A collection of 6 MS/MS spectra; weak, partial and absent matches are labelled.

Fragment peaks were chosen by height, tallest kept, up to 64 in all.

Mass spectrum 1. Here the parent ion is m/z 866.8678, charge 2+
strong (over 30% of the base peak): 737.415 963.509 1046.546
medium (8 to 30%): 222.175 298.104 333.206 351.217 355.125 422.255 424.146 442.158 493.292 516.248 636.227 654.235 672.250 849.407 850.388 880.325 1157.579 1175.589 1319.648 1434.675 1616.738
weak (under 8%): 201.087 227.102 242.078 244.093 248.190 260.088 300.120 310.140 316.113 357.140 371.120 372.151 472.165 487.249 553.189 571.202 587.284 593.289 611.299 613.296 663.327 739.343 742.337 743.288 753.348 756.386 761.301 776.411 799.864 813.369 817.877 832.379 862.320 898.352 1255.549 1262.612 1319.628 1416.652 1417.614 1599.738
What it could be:
1. EADGSET(ph)PEPFAAEAK(+4)	0.98
Peak annotations:
  201.087 b2
  222.175 y2
  227.102 internal-PE
  242.078 internal-DGS-H2O
  244.093 internal-ADG
  260.088 internal-DGS
  298.104 b3-H2O
  316.113 b3
  333.206 y3-H2O
  351.217 y3
  355.125 b4-H2O
  422.255 y4
  442.158 b5-H2O
  493.292 y5
  516.248 internal-PFAAE
  571.202 b6-H2O
  587.284 internal-PFAAEA
  613.296 internal-PEPFAA
  672.250 b7-H3PO4
  737.415 y7
  817.877 parent-H3PO4(2+)
  963.509 y9
  1046.546 y10-H3PO4
  1175.589 y11-H3PO4
  1255.549 y11-H2O
  1262.612 y12-H3PO4
  1319.648 y13-H3PO4
  1417.614 y13
  1434.675 y14-H3PO4

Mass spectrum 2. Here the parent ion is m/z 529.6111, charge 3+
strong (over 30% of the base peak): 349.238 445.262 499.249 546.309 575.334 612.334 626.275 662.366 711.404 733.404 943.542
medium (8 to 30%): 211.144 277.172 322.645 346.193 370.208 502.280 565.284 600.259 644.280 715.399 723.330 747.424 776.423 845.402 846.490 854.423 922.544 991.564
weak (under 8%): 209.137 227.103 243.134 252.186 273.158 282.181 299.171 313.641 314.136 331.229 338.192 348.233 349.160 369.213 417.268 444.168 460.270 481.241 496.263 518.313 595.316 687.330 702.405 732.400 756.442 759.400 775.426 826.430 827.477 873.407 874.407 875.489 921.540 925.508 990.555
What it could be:
1. R(+6)NS(ph)VTPLASPEPTK(+4)	0.99
Peak annotations:
  211.144 internal-PL
  227.103 internal-PE
  252.186 y2
  277.172 b2
  282.181 internal-PLA
  313.641 b5-H2O(2+)
  314.136 b5-NH3(2+)
  322.645 b5(2+)
  331.229 y3-H2O
  346.193 b3-H3PO4
  349.238 y3
  369.213 internal-PLAS
  444.168 b3
  445.262 b4-H3PO4
  460.270 y4-H2O
  546.309 b5-H3PO4
  575.334 y5
  626.275 b5-H2O
  644.280 b5
  662.366 y6
  715.399 y7-H2O
  723.330 b6-H2O
  733.404 y7
  756.442 b7-H3PO4
  826.430 a7
  827.477 b8-H3PO4
  846.490 y8
  854.423 b7
  943.542 y9

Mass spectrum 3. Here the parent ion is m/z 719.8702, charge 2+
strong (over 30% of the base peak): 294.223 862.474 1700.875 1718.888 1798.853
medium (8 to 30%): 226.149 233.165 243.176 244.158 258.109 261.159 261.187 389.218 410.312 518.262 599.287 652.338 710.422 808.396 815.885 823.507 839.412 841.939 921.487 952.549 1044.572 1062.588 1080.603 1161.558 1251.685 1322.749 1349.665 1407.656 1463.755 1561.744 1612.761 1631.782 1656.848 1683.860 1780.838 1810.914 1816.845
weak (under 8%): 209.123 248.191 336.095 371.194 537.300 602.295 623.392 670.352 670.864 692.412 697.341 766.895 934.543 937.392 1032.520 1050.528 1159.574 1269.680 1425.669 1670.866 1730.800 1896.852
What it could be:
1. FIQELSGSS(ph)PK(+4)R(+6)	0.75
2. FIQELSGS(ph)SPK(+4)R(+6)	0.10
The site of the modification is ambiguous.
Peak annotations under the best match:
  233.165 a2
  261.159 b2
  389.218 b3
  410.312 y3
  518.262 b4
  623.392 y6-H3PO4
  710.422 y7-H3PO4
  808.396 y7
  823.507 y8-H3PO4
  921.487 y8
  952.549 y9-H3PO4
  1032.520 y9-H2O
  1050.528 y9
  1080.603 y10-H3PO4
  1161.558 y10-NH3

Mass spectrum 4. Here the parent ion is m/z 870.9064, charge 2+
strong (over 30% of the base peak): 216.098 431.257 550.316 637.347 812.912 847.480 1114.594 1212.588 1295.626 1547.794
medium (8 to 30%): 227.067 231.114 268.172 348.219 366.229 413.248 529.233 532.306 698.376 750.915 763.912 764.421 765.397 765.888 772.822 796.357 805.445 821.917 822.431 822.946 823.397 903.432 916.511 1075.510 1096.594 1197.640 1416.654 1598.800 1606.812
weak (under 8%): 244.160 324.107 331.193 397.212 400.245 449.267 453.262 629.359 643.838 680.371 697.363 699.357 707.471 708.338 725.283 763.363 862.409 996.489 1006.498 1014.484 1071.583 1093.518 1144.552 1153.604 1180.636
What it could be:
1. SQK(+4)T(ph)PTS(ph)PLSPSSQK(+4)	0.99
Peak annotations:
  216.098 b2
  331.193 b3-NH3
  348.219 b3
  366.229 y3
  431.257 b4-H3PO4
  453.262 y4
  529.233 b4
  532.306 y5-H2O
  550.316 y5
  629.359 b6-H3PO4
  637.347 y6
  763.363 y13(2+)
  796.357 b7-H3PO4
  821.917 parent-H3PO4(2+)
  847.480 y8
  916.511 y9-H3PO4
  1006.498 b9-H3PO4
  1014.484 y9
  1093.518 b10-H3PO4
  1212.588 y11
  1295.626 y12-H3PO4

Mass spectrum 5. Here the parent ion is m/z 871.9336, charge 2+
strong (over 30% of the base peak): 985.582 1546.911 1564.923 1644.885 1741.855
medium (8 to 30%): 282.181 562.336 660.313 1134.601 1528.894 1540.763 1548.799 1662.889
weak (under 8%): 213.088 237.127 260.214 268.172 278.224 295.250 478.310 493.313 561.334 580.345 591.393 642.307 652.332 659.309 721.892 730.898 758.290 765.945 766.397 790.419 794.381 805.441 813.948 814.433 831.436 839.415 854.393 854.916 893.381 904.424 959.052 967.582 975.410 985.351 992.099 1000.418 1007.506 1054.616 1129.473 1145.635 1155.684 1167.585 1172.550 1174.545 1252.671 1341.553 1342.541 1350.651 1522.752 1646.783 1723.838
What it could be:
1. K(+4)R(+6)S(ph)ES(ph)PPAELPSLR(+6)	0.90
Peak annotations:
  278.224 b2-NH3
  295.250 b2
  478.310 y4
  493.313 b4-H3PO4
  591.393 y5
  660.313 b5-H3PO4
  758.290 b5
  985.582 y9
  1167.585 b10-H3PO4
  1350.651 y12-H3PO4

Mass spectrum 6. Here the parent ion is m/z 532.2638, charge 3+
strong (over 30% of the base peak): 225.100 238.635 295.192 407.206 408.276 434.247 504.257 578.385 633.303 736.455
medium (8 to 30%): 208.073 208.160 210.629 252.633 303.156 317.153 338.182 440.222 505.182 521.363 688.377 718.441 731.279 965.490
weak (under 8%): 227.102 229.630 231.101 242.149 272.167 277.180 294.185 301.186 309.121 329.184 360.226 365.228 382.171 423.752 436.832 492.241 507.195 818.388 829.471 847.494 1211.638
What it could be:
1. SHLS(ph)PEQGTGIISGK(+4)	0.99
Peak annotations:
  208.160 y2
  225.100 b2
  227.102 internal-PE
  252.633 b5-H3PO4(2+)
  277.180 y3-H2O
  295.192 y3
  317.153 b6-H3PO4(2+)
  329.184 internal-GTGI
  338.182 b3
  407.206 b4-H3PO4
  408.276 y4
  423.752 y9-H2O(2+)
  504.257 b5-H3PO4
  505.182 b4
  521.363 y5
  578.385 y6
  633.303 b6-H3PO4
  718.441 y8-H2O
  731.279 b6
  736.455 y8
  818.388 b8-H3PO4
  847.494 y9-NH3

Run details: The sample originates from Homo sapiens. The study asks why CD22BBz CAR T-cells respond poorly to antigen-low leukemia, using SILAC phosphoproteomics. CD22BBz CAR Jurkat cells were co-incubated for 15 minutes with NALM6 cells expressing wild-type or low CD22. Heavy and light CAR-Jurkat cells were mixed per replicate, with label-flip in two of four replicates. The protease here was trypsin. Instrument = Q Exactive HF-X. Fragment peaks have been charge-reduced to 1+ wherever their charge could be determined.